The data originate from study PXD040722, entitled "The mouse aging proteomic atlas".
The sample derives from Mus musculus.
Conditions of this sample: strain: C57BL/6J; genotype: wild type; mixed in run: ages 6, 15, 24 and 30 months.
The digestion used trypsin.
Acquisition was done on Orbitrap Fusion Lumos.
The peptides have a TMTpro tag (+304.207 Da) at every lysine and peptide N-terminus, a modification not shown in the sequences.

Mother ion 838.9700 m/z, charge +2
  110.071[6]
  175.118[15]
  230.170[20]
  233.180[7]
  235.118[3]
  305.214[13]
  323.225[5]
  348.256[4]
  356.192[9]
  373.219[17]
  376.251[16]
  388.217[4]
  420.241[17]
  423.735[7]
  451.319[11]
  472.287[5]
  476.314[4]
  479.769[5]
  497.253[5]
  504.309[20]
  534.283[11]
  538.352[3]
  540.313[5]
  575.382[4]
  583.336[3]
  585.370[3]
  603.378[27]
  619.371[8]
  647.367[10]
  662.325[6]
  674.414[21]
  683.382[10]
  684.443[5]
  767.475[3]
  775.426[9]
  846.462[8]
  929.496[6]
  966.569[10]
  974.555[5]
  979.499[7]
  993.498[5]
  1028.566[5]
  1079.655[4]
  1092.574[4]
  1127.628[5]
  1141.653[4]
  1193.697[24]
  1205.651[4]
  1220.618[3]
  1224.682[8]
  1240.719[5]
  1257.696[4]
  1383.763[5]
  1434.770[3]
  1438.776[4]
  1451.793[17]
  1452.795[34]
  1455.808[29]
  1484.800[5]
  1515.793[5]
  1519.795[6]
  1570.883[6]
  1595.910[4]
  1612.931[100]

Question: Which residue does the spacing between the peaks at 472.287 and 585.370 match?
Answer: Observed difference: 113.083. Matching residue: leucine or isoleucine (L/I). Residue mass: 113.084.

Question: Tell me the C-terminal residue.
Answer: That is arginine (R).

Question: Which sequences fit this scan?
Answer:
- DNIQAM[+15.9949]VIVPTR 0.99

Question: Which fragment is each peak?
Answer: 175.118 -> y1; 373.219 -> y3; 472.287 -> y4; 585.370 -> y5; 684.443 -> y6; 1257.696 -> y11; 420.241 -> b1; 534.283 -> b2; 647.367 -> b3; 775.426 -> b4; 846.462 -> b5; 993.498 -> b6; 1092.574 -> b7; 1205.651 -> b8; 356.192 -> y3-NH3; 767.475 -> y7-CH4SO; 966.569 -> y9-CH4SO; 1079.655 -> y10-CH4SO; 1193.697 -> y11-CH4SO; 929.496 -> b6-CH4SO; 1028.566 -> b7-CH4SO; 1141.653 -> b8-CH4SO; 1240.719 -> b9-CH4SO; 1383.763 -> b10-H2O; 1484.800 -> b11-H2O; 619.371 -> a3; 305.214 -> cleaved tag

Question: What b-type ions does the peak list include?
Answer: b1, b2, b3, b4, b5, b6, b7 and b8.

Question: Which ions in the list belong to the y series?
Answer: y1, y3, y4, y5, y6 and y11.